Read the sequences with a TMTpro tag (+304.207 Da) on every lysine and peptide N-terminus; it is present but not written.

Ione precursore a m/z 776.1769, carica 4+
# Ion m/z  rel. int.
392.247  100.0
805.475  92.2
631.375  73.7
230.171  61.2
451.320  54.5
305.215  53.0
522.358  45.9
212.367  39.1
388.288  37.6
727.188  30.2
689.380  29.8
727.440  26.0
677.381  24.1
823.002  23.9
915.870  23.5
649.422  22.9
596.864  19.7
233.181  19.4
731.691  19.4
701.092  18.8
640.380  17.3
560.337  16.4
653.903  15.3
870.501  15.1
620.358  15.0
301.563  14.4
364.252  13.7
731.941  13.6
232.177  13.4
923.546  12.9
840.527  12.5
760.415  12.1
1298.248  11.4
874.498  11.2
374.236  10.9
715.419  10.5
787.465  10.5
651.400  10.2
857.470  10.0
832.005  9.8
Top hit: SPAEAKS[Phospho]PAAVKS[Phospho]PGEAK (confidence 99%)
PTMs: phosphorylation on S7 and phosphorylation on S13; Theoretical neutral mass: 3100.6717 Da; Precursor mass error: +2.2 ppm; Share of listed intensity explained: 55%; Backbone bonds with an ion: 9 of 17; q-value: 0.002; Protein: Neurofilament heavy polypeptide (Nefh, P19246); Residues: 727-744; Residues the ladder does not order: P2-A3, S7-S13, P14-G15
Ions assigned:
451.320,y1
522.358,y2
651.400,y3
805.475,y5
392.247,b1
560.337,b3
689.380,b4
760.415,b5
596.864,b6(2+)
787.465,y5-H2O
874.498,y6-H3PO4
653.903,y7-H3PO4(2+)
823.002,y11-H3PO4(2+)
631.375,b7-H3PO4(2+)
715.419,b9-H3PO4(2+)
364.252,a1
305.215,cleaved tag

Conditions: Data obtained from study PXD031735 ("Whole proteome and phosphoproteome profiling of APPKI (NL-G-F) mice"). organism=Mus musculus. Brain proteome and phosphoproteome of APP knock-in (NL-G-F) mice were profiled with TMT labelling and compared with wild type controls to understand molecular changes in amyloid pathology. Proteins were proteolysed with trypsin. Fragment spectra were generated by HCD and measured on Q Exactive HF.